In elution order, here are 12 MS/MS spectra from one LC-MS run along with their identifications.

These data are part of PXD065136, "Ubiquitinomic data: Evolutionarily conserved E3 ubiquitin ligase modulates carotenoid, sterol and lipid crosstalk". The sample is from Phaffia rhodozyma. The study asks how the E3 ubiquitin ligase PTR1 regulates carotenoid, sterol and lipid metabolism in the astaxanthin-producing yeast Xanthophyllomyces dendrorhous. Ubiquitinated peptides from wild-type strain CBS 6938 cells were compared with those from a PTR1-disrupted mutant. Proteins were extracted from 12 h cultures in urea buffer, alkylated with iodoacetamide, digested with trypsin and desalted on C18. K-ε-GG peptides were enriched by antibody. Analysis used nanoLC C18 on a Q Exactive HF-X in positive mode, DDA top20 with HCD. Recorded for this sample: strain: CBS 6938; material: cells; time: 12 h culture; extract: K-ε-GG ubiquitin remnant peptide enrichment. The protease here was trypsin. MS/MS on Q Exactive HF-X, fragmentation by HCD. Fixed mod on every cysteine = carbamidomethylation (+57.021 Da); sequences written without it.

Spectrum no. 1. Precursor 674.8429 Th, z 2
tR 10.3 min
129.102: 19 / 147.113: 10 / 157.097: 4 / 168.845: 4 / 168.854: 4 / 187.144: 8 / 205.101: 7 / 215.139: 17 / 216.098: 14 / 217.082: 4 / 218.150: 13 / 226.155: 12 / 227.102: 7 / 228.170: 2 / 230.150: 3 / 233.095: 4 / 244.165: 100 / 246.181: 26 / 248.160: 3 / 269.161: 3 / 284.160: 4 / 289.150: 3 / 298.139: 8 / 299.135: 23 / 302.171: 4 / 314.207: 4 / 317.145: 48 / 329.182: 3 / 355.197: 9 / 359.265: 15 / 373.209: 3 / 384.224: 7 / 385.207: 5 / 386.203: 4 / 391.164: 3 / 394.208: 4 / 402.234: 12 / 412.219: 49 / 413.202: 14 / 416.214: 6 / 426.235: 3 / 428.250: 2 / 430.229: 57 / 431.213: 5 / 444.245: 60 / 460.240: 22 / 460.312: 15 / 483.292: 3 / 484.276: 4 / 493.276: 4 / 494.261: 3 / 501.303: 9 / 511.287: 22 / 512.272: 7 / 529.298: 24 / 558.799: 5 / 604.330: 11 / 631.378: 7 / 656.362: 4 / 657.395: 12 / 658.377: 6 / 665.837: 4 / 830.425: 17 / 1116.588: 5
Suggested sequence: TMGTKPEPGTTTK, fairly high, 90%
Modified residues: none; Molecular formula: C56H97N15O21S; Calculated mass: 1347.6704 Da; Mass error: +0.6 ppm; Matched intensity: 11%; Backbone bonds with an ion: 6 of 12; Precursor neutral mass: 1347.671 Da; Residues the ladder does not order: T1-M2, G3-T4, P6-E7, P8-T11
Peak annotations:
147.113: y1 +K
248.160: y2 +T
604.330: y6
830.425: y8 +PE
1116.588: y11 +GTK
558.799: y11^2
233.095: b2 +TM
391.164: b4 +GT
129.102: y1-H2O
230.150: y2-H2O
205.101: a2
665.837: precursor-H2O^2

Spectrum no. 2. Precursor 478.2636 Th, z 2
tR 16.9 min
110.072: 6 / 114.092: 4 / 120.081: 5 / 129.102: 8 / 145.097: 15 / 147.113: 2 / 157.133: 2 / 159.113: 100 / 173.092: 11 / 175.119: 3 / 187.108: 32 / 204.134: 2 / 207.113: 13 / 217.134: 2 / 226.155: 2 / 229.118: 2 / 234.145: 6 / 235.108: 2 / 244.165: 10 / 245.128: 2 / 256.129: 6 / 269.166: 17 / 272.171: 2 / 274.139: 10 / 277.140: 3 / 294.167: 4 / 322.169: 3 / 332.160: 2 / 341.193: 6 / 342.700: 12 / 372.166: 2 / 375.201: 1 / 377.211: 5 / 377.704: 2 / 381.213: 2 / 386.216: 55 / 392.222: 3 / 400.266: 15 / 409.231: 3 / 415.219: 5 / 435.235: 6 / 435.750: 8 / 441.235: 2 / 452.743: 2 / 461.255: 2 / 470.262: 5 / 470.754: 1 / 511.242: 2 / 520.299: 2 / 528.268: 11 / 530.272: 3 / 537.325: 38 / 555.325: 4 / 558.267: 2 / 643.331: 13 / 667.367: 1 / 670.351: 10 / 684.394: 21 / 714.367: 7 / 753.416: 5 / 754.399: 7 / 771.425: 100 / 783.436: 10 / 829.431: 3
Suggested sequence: TAIDTIHGK, high, 99%
Modified residues: none; Molecular formula: C41H70N12O14; Calculated mass: 954.5134 Da; Mass error: -0.8 ppm; Matched intensity: 17%; Backbone bonds with an ion: 6 of 8; Precursor neutral mass: 954.513 Da; Residues the ladder does not order: T1-A2, T5-I6
Peak annotations:
147.113: y1 +K
204.134: y2 +G
341.193: y3 +H
555.325: y5 +TI
670.351: y6 +D
783.436: y7 +I
392.222: y7^2
173.092: b2 +TA
129.102: y1-H2O
187.108: y2-NH3
145.097: a2
110.072: imm H

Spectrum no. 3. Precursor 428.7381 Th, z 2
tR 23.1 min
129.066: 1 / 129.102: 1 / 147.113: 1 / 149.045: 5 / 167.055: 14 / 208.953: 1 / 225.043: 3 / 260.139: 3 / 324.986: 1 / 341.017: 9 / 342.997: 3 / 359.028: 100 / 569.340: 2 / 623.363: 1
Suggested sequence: TWHTALK, fairly high, 90%
Modified residues: none; Molecular formula: C40H61N11O10; Calculated mass: 855.4603 Da; Mass error: +1.6 ppm; Matched intensity: 5%; Backbone bonds with an ion: 2 of 6; Precursor neutral mass: 855.462 Da; Residues the ladder does not order: T1-W2, H3-L6
Peak annotations:
147.113: y1 +K
569.340: y5
129.102: y1-H2O
260.139: a2

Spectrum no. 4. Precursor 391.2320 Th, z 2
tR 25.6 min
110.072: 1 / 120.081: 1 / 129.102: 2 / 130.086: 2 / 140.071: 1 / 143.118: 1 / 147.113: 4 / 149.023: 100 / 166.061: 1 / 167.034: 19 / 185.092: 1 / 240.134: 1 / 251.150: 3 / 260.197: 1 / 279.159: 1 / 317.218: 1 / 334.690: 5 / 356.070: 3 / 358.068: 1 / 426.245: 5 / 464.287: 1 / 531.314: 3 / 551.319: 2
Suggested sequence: LHVDGLK, fairly high, 90%
Modified residues: none; Molecular formula: C35H60N10O10; Calculated mass: 780.4494 Da; Mass error: +0.1 ppm; Matched intensity: 14%; Backbone bonds with an ion: 5 of 6; Precursor neutral mass: 780.449 Da; Residues the ladder does not order: V3-D4
Peak annotations:
147.113: y1 +K
260.197: y2 +L
317.218: y3 +G
531.314: y5 +VD
334.690: y6^2 +H
251.150: b2 +LH
129.102: y1-H2O
130.086: y1-NH3
110.072: imm H

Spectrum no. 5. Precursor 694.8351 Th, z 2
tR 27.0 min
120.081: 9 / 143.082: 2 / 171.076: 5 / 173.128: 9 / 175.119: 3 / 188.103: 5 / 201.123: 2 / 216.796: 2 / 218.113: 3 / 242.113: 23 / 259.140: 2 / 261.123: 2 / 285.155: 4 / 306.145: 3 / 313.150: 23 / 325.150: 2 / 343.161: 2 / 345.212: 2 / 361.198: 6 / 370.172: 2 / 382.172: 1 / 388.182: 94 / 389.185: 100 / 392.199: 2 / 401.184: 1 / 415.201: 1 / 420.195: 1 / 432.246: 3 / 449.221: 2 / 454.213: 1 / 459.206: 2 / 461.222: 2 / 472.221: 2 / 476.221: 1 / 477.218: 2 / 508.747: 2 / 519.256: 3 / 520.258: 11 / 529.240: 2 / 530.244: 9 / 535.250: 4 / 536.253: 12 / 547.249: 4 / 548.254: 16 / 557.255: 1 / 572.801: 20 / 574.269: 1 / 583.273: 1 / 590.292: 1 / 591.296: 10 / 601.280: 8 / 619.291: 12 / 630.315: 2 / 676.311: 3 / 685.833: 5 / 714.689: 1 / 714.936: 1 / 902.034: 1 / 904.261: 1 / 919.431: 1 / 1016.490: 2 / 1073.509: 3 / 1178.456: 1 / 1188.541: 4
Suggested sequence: TVDGPSNK[+114.0429]DWR, fairly high, 90%
Modified residues: a diglycine remnant of ubiquitin on K8; Molecular formula: C58H89N19O21; Calculated mass: 1387.6480 Da; Mass error: +5.5 ppm; Matched intensity: 9%; Backbone bonds with an ion: 8 of 10; Precursor neutral mass: 1387.656 Da; Residues the ladder does not order: T1-V2, N7-K8
Peak annotations:
175.119: y1 +R
361.198: y2 +W
476.221: y3 +D
919.431: y6 +SNK[+114.0429]
1016.490: y7 +P
508.747: y7^2
1073.509: y8 +G
1188.541: y9 +D
201.123: b2 +TV
557.255: b6
173.128: a2
685.833: precursor-H2O^2

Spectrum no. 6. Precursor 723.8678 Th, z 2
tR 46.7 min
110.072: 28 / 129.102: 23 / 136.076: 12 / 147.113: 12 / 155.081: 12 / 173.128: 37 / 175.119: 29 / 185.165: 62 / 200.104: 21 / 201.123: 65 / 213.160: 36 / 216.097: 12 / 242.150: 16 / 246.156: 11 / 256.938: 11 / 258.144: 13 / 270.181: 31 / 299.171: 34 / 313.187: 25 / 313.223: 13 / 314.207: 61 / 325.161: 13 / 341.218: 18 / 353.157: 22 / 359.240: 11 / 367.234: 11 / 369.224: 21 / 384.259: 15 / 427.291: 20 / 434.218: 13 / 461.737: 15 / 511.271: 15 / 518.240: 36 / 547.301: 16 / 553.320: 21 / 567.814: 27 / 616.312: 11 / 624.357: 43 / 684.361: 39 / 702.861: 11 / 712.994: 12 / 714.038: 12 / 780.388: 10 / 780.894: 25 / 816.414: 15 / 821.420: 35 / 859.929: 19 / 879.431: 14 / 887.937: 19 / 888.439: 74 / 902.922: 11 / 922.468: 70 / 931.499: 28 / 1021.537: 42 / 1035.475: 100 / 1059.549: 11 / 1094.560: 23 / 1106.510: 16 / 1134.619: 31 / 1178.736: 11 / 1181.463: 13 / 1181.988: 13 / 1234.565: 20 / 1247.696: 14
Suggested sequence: VIGAAPGGEEAFSNK, fairly high, 90%
Modified residues: none; Molecular formula: C63H99N17O22; Calculated mass: 1445.7151 Da; Mass error: +4.1 ppm; Matched intensity: 27%; Backbone bonds with an ion: 5 of 14; Precursor neutral mass: 1445.721 Da; Residues the ladder does not order: V1-I2, P6-N14
Peak annotations:
147.113: y1 +K
1035.475: y10
518.240: y10^2
1106.510: y11 +A
1234.565: y13 +GA
213.160: b2 +VI
270.181: b3 +G
341.218: b4 +A
129.102: y1-H2O
185.165: a2
313.223: a4
200.104: internal-GAA
242.150: internal-IGA
313.187: internal-IGAA

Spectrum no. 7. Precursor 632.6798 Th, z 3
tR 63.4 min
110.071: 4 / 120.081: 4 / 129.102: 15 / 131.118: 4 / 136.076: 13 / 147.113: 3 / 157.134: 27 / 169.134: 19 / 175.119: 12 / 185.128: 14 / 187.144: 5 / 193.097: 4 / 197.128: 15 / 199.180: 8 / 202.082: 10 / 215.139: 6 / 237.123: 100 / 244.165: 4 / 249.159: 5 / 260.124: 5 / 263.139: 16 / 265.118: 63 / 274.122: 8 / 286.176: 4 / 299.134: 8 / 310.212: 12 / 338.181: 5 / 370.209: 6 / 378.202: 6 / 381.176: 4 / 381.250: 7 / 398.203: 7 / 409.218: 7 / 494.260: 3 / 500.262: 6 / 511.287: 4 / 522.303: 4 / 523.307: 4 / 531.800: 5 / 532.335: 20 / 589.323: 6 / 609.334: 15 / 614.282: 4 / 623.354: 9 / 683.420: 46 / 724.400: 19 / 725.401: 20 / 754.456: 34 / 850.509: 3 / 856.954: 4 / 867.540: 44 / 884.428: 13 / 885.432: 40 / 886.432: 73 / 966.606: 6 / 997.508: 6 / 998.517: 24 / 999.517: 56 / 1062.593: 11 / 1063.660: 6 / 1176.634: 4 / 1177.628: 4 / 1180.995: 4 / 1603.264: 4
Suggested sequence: ALTGTLYNPDLKPHLDK, fairly high, 90%
Modified residues: none; Molecular formula: C86H138N22O26; Calculated mass: 1895.0153 Da; Mass error: +1.2 ppm; Matched intensity: 13%; Backbone bonds with an ion: 7 of 16; Precursor neutral mass: 1895.018 Da; Residues the ladder does not order: A1-L2, G4-Y7, P9-D10, L11-K12, P13-D16
Peak annotations:
147.113: y1 +K
609.334: y5
850.509: y7 +LK
1062.593: y9 +PD
531.800: y9^2
1176.634: y10 +N
185.128: b2 +AL
286.176: b3 +T
129.102: y1-H2O
157.134: a2
110.071: imm H
136.076: imm Y
1177.628: y10+i
Likely also present: SNPVLAPQIAVR/2 at m/z 632.87, with y1 175.119, b2 202.082, b3 299.134, b4 398.203, b5 511.287, y6 683.420, y7 754.456, y8 867.540, y9 966.606, y10 1063.660

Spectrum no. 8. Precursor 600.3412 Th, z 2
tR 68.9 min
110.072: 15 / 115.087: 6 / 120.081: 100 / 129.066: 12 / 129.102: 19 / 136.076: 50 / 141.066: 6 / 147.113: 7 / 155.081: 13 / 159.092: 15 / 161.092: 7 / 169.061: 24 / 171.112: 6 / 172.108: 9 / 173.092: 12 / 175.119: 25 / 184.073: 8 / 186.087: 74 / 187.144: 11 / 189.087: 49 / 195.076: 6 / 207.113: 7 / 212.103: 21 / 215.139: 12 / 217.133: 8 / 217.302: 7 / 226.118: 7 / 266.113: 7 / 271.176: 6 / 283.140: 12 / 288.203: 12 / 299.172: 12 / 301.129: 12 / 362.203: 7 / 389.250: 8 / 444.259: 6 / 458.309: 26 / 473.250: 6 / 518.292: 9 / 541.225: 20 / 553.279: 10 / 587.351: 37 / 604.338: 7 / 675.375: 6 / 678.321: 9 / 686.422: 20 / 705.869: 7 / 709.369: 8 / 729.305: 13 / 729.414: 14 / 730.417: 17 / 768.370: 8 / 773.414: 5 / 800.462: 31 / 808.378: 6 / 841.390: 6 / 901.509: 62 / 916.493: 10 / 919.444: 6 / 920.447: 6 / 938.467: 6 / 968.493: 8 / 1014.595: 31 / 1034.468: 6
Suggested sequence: GQLTNVEGIIR, high, 99%
Modified residues: none; Molecular formula: C51H90N16O17; Calculated mass: 1198.6670 Da; Mass error: +0.7 ppm; Matched intensity: 35%; Backbone bonds with an ion: 8 of 10; Precursor neutral mass: 1198.668 Da; Residues the ladder does not order: G1-Q2, G8-I9
Peak annotations:
175.119: y1 +R
288.203: y2 +I
458.309: y4 +GI
587.351: y5 +E
686.422: y6 +V
800.462: y7 +N
901.509: y8 +T
1014.595: y9 +L
186.087: b2 +GQ
299.172: b3 +L
169.061: b2-NH3
271.176: a3

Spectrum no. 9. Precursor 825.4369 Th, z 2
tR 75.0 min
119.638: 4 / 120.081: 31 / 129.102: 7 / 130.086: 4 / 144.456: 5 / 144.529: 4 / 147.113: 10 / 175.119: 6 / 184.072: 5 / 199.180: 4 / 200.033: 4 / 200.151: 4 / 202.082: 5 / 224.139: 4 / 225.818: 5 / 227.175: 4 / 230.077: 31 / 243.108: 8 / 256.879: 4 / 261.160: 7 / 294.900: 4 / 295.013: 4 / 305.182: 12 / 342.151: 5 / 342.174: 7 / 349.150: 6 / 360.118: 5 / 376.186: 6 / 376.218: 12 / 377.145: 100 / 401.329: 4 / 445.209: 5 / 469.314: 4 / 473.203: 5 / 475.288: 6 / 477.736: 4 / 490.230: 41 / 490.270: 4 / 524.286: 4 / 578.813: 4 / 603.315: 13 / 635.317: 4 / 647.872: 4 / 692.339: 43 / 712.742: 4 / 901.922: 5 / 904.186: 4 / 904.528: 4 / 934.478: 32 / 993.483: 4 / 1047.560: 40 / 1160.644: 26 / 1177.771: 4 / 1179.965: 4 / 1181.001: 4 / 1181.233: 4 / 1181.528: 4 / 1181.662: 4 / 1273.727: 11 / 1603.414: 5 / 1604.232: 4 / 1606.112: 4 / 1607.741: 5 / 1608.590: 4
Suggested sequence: NDFLILK[+114.0429]GCVAGTK, high, 99%
Modified residues: a diglycine remnant of ubiquitin on K7; Molecular formula: C72H120N20O22S; Calculated mass: 1648.8607 Da; Mass error: -0.9 ppm; Matched intensity: 75%; Backbone bonds with an ion: 11 of 13; Precursor neutral mass: 1648.859 Da; Residues the ladder does not order: N1-D2, G12-T13
Peak annotations:
147.113: y1 +K
305.182: y3 +GT
376.218: y4 +A
475.288: y5 +V
635.317: y6 +C
692.339: y7 +G
934.478: y8 +K[+114.0429]
1047.560: y9 +L
524.286: y9^2
1160.644: y10 +I
1273.727: y11 +L
230.077: b2 +ND
377.145: b3 +F
490.230: b4 +L
603.315: b5 +I
129.102: y1-H2O
130.086: y1-NH3
360.118: b3-NH3
473.203: b4-NH3
202.082: a2
349.150: a3
199.180: internal-LI-CO
227.175: internal-LI
261.160: internal-FL
376.186: internal-DFL
469.314: internal-ILK[+114.0429]
120.081: imm F

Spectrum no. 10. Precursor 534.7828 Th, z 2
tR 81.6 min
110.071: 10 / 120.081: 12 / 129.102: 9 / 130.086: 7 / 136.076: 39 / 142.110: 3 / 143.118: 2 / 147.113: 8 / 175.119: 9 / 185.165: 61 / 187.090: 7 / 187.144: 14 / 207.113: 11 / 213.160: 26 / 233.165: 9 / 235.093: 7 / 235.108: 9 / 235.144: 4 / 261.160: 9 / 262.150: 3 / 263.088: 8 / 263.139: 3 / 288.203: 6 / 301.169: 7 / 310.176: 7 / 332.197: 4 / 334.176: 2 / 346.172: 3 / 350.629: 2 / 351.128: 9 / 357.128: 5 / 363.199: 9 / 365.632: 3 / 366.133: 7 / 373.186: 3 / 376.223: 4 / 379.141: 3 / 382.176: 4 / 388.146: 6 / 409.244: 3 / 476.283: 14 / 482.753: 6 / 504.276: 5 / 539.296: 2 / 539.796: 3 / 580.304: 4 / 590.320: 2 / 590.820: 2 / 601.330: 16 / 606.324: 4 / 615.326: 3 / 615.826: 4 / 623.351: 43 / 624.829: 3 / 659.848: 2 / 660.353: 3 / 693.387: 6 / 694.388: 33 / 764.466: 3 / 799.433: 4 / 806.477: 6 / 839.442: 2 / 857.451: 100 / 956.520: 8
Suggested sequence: MMIISAFQK, fairly high, 90%
Modified residues: none; Molecular formula: C48H81N11O12S2; Calculated mass: 1067.5508 Da; Mass error: +0.3 ppm; Matched intensity: 10%; Backbone bonds with an ion: 4 of 8; Precursor neutral mass: 1067.551 Da; Residues the ladder does not order: S5-Q8
Peak annotations:
147.113: y1 +K
580.304: y5
693.387: y6 +I
806.477: y7 +I
263.088: b2 +MM
129.102: y1-H2O
130.086: y1-NH3
235.093: a2
120.081: imm F
Likely also present: LVYAFLTSR/2 at m/z 535.31, with y1 175.119, b2 213.160, y2 262.150, y3 363.199, b3 376.223, y4 476.283, y5 623.351, y6 694.388, y7 857.451, y8 956.520

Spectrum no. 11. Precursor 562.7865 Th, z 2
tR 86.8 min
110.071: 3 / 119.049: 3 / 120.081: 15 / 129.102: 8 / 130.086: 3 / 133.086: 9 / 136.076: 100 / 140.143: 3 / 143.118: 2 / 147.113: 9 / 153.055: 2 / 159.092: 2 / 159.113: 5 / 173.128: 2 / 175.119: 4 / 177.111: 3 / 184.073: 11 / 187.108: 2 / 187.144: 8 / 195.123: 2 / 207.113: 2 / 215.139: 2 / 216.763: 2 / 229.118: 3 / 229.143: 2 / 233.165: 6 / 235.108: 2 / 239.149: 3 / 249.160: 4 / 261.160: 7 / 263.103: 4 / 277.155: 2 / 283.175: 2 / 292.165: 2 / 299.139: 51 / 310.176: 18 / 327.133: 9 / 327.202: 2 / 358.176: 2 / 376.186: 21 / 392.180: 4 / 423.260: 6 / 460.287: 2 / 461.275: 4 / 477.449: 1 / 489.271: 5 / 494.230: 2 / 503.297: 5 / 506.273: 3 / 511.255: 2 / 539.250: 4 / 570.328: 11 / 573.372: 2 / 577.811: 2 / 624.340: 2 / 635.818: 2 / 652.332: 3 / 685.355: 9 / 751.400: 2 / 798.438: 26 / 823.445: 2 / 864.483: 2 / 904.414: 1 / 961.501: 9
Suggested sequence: YYLDFLYK, high, 99%
Modified residues: none; Molecular formula: C58H77N9O14; Calculated mass: 1123.5590 Da; Mass error: -0.5 ppm; Matched intensity: 74%; Backbone bonds with an ion: 7 of 7; Precursor neutral mass: 1123.558 Da; Residues the ladder does not order: none
Peak annotations:
147.113: y1 +K
310.176: y2 +Y
423.260: y3 +L
570.328: y4 +F
685.355: y5 +D
798.438: y6 +L
961.501: y7 +Y
327.133: b2 +YY
129.102: y1-H2O
130.086: y1-NH3
292.165: y2-H2O
277.155: y4-NH3^2
299.139: a2
229.118: internal-LD
233.165: internal-FL-CO
235.108: internal-DF-CO
261.160: internal-FL
263.103: internal-DF
376.186: internal-LDF
392.180: internal-YLD
489.271: internal-LDFL
539.250: internal-YLDF
120.081: imm F
136.076: imm Y

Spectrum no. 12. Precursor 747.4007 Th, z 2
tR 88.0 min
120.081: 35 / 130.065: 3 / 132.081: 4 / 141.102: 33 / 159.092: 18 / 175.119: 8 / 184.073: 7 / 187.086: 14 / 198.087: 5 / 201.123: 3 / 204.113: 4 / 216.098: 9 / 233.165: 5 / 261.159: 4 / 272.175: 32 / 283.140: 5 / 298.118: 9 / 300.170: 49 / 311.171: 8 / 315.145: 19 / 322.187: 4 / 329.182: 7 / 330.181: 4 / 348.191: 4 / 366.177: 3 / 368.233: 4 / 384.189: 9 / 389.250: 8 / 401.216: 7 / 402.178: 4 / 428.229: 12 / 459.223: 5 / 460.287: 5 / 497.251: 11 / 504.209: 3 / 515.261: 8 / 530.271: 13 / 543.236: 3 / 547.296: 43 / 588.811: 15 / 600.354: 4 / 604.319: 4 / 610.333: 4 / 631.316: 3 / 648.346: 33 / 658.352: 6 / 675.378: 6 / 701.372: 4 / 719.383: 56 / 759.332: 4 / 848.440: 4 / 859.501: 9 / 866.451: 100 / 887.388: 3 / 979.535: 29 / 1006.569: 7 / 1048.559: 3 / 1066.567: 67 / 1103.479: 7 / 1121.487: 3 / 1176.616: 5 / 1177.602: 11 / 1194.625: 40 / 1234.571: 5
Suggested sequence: LWQSLFATPQFR, high, 99%
Modified residues: none; Molecular formula: C72H104N18O17; Calculated mass: 1492.7827 Da; Mass error: +2.8 ppm; Matched intensity: 79%; Backbone bonds with an ion: 9 of 11; Precursor neutral mass: 1492.787 Da; Residues the ladder does not order: L1-W2, P9-Q10
Peak annotations:
175.119: y1 +R
322.187: y2 +F
547.296: y4 +PQ
648.346: y5 +T
719.383: y6 +A
866.451: y7 +F
979.535: y8 +L
1066.567: y9 +S
1194.625: y10 +Q
300.170: b2 +LW
428.229: b3 +Q
515.261: b4 +S
530.271: y4-NH3
631.316: y5-NH3
701.372: y6-H2O
848.440: y7-H2O
1048.559: y9-H2O
1176.616: y10-H2O
1177.602: y10-NH3
588.811: y10-H2O^2
497.251: b4-H2O
610.333: b5-H2O
272.175: a2
198.087: internal-QS-H2O
201.123: internal-SL
216.098: internal-QS
233.165: internal-LF-CO
261.159: internal-LF
311.171: internal-QSL-H2O
315.145: internal-WQ
329.182: internal-QSL
330.181: internal-SLF-H2O
348.191: internal-SLF
402.178: internal-WQS
120.081: imm F
159.092: imm W